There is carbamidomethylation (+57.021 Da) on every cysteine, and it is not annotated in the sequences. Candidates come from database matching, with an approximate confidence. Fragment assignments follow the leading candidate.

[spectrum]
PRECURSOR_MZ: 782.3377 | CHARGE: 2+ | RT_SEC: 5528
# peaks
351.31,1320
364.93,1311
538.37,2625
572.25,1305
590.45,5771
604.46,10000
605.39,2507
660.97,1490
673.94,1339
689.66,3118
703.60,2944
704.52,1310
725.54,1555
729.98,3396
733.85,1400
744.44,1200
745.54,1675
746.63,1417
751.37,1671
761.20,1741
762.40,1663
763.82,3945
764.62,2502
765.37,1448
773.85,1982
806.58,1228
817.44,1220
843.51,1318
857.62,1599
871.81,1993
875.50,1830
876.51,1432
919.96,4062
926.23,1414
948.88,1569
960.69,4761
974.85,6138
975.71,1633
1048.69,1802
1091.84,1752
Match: no peptide assigned
Measured neutral mass: 1562.661 Da

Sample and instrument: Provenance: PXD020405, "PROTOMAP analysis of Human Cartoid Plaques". Sample organism: Homo sapiens. Digestion protease: trypsin. Fragmentation | CID. Fragment tolerance: 0.5 m/z.